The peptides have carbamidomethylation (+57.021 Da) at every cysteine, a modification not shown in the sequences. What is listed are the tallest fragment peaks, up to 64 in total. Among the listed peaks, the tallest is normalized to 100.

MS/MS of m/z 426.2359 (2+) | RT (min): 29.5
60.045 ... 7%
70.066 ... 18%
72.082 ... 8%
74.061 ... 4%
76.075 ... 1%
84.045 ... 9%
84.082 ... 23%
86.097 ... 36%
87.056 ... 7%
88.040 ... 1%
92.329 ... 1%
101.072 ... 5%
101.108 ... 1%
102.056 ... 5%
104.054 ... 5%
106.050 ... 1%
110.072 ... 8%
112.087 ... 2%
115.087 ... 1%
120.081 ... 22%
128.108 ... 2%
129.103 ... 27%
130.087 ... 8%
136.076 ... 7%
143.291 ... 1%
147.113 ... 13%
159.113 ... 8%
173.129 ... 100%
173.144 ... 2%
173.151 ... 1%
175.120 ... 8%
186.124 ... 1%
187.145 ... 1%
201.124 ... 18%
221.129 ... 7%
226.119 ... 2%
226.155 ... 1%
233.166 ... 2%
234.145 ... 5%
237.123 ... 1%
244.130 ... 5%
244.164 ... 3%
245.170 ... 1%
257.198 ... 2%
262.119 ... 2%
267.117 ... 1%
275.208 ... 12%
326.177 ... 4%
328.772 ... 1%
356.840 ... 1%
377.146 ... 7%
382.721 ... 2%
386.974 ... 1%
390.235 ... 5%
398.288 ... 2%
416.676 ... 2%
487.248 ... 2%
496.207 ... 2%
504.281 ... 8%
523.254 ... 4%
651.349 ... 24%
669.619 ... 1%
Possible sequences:
1) SLFNDKK (0.99)
Mods: none
Mass error: +2.8 ppm
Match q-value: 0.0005
Measured neutral mass: 850.457 Da
Peak identities:
147.113 → y1
275.208 → y2
390.235 → y3
504.281 → y4
651.349 → y5
326.177 → y5++
382.721 → y6++
201.124 → b2
129.103 → y1-H2O
130.087 → y1-NH3
257.198 → y2-H2O
487.248 → y4-NH3
244.130 → y4-NH3++
60.045 → a1
173.129 → a2
262.119 → int(FN)
377.146 → int(FND)
84.082 → imm K-NH3
86.097 → imm L/I
87.056 → imm N
88.040 → imm D
101.108 → imm K
120.081 → imm F

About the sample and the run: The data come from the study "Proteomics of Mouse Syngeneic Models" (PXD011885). Derived from Mus musculus. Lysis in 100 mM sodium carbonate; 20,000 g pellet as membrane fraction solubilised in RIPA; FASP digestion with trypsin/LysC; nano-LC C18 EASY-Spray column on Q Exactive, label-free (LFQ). Conditions of this sample: strain: RENCA; tumor type: renal cancer; extract: membrane-enriched fraction. Peptides were produced with trypsin as the protease. MS2 spectra: HCD, acquired on Q Exactive.